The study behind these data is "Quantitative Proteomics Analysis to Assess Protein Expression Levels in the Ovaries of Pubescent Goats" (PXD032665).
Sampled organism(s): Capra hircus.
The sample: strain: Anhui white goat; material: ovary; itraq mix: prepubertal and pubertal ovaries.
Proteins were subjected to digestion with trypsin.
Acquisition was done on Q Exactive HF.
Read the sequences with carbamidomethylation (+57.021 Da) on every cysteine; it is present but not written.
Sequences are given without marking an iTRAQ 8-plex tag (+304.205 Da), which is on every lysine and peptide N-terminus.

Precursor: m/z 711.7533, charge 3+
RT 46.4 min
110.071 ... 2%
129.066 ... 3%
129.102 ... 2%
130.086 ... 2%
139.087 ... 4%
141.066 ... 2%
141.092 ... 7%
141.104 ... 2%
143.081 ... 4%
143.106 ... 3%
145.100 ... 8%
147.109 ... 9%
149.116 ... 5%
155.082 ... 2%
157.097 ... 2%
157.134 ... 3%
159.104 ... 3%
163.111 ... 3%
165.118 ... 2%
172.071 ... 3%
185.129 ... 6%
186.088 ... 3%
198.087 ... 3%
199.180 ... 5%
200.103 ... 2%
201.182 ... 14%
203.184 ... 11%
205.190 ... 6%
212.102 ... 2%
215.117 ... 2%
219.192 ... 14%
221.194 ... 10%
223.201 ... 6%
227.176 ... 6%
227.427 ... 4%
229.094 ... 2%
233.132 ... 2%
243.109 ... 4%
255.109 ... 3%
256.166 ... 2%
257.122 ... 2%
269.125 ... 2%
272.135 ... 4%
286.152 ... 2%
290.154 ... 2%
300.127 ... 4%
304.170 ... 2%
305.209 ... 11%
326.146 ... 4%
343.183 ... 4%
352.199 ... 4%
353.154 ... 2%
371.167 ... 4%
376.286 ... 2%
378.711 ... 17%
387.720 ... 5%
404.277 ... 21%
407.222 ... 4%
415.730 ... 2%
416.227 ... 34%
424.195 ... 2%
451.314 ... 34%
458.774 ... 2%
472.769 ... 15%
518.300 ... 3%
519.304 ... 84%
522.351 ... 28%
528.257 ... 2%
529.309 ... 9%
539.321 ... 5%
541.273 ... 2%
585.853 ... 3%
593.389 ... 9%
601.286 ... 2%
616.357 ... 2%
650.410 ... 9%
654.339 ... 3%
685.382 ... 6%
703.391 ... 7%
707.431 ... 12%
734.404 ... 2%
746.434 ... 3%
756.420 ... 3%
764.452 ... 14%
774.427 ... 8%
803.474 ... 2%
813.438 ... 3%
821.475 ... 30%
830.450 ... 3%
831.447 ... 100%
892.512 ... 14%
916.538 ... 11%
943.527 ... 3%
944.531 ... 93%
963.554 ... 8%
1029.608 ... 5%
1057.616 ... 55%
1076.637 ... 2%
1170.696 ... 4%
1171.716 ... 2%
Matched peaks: y1 (451.314), y2 (522.351), y3 (593.389), y4 (650.410), y5 (707.431), y6 (764.452), y7 (821.475), y8 (892.512), y9 (963.554), y10 (1076.637), b1 (404.277), b2 (519.304), b3 (616.357), b4 (703.391), b5 (774.427), b6 (831.447), b7 (944.531), b8 (1057.616), b9 (1170.696), b4-18 (685.382), b5-18 (756.420), b6-18 (813.438), a1 (376.286), a5 (746.434), a7 (916.538), internal-AG (129.066), internal-AA (143.081), internal-IA-28 (157.134), internal-GGG (172.071), internal-IA (185.129), internal-AGG (186.088), internal-LL-28 (199.180), internal-AAG (200.103), internal-LL (227.176), internal-GGGG (229.094), internal-AGGG (243.109), internal-IAA (256.166), internal-AAGG (257.122), cleaved tag (305.209)
Match: VDPSAGLLIAAGGGGAAK
Conf.: 0.99
Chemical formula: C80[13C]14H161N25[15N]2O28
Intensity explained: 68%
Bonds covered: 17 of 17
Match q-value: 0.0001
Stretches of unproven order: none